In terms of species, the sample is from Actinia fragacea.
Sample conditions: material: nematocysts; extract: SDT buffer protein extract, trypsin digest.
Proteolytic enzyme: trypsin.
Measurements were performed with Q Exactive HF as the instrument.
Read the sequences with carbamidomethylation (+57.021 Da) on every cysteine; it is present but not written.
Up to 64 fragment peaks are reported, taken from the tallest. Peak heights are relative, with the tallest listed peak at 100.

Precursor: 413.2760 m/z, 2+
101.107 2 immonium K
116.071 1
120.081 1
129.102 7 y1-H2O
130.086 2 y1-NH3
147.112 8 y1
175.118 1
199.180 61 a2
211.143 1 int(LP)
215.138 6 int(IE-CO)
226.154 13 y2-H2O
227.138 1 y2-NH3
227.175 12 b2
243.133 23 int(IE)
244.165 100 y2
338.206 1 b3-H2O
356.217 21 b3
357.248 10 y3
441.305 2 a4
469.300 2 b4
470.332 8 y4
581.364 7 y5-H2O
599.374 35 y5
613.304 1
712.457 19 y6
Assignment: IIELLPK
Confidence: 0.98
PTMs: none
Formula: C40H72N8O10
Calculated monoisotopic mass: 824.5371 Da
Share of listed intensity explained: 99%
Bond coverage: 6 of 6
Measured neutral mass: 824.537 Da